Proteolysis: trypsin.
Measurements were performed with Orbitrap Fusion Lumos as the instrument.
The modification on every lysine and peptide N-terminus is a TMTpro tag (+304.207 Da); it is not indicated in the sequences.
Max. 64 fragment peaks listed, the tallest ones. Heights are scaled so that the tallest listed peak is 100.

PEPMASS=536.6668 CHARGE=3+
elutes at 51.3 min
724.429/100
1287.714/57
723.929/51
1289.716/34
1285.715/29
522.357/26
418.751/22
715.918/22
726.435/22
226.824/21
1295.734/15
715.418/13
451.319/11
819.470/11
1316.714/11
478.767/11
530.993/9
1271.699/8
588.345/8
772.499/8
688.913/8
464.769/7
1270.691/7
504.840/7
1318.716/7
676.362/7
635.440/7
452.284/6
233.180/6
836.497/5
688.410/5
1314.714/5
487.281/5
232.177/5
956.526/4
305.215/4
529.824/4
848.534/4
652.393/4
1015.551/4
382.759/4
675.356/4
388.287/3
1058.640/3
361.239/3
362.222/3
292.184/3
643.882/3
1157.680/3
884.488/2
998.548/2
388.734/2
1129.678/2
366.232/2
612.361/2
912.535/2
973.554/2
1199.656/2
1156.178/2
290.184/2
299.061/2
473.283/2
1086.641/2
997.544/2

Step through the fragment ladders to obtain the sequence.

Precursor record: m/z 536.6668 | charge 3+ | neutral mass 1606.979 Da.

The y series goes from the C-terminus, and its starting value is water plus a proton (19.018):
y1 451.319: +432.301 = K(+304.21)
y2 522.357: +71.038 = A
y3 635.440: +113.083 = L/I
y4 772.499: +137.059 = H
Taking the last y ion from MH+ leaves 835.49 = an open gap

b ladder (N-terminus first), start = proton (1.007):
b1 452.284: +451.277 = F with the terminal +304.21
b 836.497: +384.213 = an open gap
b 973.554: +137.057 = H
b 1086.641: +113.087 = L/I
b 1157.680: +71.039 = A
From the end of the b ladder to the whole peptide (MH+, less water): 432.30 = K(+304.21)

These steps get as far as F[gap 384.213]HLAK, leaving the gaps open. Each L may be isoleucine.

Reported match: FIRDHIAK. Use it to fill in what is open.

IRD weighs 384.212, for the gap of 384.213.
Total: 1606.980 Da calculated, 1606.979 Da from the precursor.

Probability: 99%
Annotation: 522.357 y(2) | 418.751 b(4)++ | 451.319 y(1) | 819.470 b(4)-NH3 | 478.767 b(5)-NH3++ | 530.993 precursor-NH3+++ | 772.499 y(4) | 635.440 y(3) | 452.284 b(1) | 836.497 b(4) | 487.281 b(5)++ | 956.526 b(5)-NH3 | 305.215 cleaved tag | 1058.640 a(6) | 361.239 b(3)++ | 1157.680 b(7) | 1129.678 a(7) | 973.554 b(5) | 1086.641 b(6)